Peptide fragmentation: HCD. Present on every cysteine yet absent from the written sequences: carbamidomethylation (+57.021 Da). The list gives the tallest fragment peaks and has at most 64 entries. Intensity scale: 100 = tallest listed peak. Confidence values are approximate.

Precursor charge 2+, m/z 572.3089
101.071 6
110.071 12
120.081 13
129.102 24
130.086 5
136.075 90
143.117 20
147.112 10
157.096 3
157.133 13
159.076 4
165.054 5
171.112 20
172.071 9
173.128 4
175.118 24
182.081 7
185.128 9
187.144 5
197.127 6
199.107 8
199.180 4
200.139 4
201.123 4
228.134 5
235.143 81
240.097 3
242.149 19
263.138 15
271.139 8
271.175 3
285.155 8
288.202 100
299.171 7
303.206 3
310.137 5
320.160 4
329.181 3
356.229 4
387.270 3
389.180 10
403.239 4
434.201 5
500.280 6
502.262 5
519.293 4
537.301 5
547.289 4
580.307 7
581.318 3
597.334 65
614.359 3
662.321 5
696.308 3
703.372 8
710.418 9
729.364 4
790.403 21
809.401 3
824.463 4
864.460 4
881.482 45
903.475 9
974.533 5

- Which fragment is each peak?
  y1 (175.118); y2 (288.202); y4 (500.280); y5 (597.334); y5²⁺ (299.171); y6 (710.418); y7 (824.463); y8 (881.482); b2 (263.138); b3 (320.160); b4 (434.201); b5 (547.289); y2-NH3 (271.175); y5-NH3 (580.307); y8-NH3 (864.460); a2 (235.143); a5 (519.293); int(VG-CO) (129.102); int(VG) (157.096); int(GN) (172.071); int(NL-CO) (200.139); int(NL) (228.134); int(VGN) (271.139); int(GNL) (285.155); int(PPD) (310.137); imm. Y (136.075)

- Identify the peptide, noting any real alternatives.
  YVGNLPPDIR
Certainty: confident

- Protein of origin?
  Serine/arginine-rich splicing factor 1 (SRSF1, Q07955), residues 19 to 28.